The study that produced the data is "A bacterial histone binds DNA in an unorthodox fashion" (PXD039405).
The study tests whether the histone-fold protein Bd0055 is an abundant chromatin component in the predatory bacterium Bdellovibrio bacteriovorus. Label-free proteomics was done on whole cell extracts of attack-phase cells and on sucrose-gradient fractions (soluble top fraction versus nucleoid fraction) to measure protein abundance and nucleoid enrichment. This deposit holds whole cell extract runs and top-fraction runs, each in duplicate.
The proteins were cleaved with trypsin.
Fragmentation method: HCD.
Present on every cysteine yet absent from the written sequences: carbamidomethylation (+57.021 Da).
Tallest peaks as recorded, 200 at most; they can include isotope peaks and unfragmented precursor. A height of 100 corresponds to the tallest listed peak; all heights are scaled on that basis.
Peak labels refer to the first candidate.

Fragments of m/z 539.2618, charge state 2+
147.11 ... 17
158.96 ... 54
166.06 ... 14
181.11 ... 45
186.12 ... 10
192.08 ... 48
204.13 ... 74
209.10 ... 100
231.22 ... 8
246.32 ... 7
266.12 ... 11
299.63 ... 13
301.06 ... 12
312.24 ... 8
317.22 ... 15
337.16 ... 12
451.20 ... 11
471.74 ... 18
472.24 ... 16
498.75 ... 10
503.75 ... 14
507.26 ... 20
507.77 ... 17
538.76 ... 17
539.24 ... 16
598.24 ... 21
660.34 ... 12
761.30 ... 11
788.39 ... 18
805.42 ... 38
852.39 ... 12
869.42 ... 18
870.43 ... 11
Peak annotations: 147.11: y1 +K, 204.13: y2 +G, 317.22: y3 +I, 869.42: y7, 503.75: y8++ +H, 209.10: b2 +AH, 337.16: b3 +Q, 451.20: b4 +N, 598.24: b5 +M(+15.99), 299.63: b5++, 761.30: b6 +Y, 186.12: y2-H2O, 805.42: y7-CH4SO, 852.39: y7-NH3, 471.74: y8-CH4SO++, 181.11: a2, 507.26: parent-CH4SO++, 266.12: internal-HQ, 472.24: y8-CH4SO++ M+1, 870.43: y7 M+1
Proposed sequence: AHQNM(+15.99)YIGK
ID confidence: 0.99
Mods: oxidation on M5; Molecular formula: C46H72N14O14S; Backbone bonds with an ion: 8 of 8; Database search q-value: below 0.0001; Organism: Bdellovibrio bacteriovorus; Order not fixed by the main ion series: none